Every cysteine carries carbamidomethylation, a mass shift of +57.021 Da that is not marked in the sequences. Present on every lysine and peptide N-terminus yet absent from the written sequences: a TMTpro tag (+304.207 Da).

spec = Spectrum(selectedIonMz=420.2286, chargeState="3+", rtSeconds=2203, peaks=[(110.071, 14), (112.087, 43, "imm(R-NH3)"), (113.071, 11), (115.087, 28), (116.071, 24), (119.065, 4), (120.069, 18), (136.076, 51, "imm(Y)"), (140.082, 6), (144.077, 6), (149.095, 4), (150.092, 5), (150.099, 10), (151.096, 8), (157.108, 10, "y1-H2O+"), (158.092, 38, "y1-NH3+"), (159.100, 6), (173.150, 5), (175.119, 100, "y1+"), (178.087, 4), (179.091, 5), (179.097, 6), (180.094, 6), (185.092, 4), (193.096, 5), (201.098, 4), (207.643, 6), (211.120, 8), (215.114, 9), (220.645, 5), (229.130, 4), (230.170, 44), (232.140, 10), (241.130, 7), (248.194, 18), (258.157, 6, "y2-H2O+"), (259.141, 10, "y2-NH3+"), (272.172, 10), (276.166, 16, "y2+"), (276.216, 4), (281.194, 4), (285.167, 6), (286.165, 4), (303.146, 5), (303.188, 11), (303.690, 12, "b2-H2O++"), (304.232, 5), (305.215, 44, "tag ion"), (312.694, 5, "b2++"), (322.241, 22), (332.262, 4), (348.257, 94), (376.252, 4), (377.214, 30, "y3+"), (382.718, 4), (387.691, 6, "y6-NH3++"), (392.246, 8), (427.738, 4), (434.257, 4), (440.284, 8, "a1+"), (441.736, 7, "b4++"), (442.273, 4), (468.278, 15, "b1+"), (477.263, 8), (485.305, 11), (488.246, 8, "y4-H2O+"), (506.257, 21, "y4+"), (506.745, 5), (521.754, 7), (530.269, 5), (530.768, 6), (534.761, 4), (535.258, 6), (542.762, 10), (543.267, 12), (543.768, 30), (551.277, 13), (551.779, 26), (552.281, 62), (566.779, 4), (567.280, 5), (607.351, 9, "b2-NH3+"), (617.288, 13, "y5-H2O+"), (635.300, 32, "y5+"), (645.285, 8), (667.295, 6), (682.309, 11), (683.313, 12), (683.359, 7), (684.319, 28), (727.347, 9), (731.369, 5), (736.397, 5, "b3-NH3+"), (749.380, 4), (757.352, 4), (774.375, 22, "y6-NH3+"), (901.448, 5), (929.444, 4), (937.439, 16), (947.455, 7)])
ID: YREETTR
Posterior probability: 99%
Lower-ranked matches: n/a
Monoisotopic mass: 1257.6638 Da
Precursor mass error: +0.1 ppm
Intensity explained: 38%
Bonds covered: 6 of 6
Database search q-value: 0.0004
Species: Homo sapiens
Precursor neutral mass: 1257.664 Da

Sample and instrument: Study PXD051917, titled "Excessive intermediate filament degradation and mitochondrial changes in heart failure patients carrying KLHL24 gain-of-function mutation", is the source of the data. The sample was prepared from Homo sapiens. Digestion enzyme: trypsin. Precursors were fragmented using HCD; instrument: Orbitrap Exploris 480.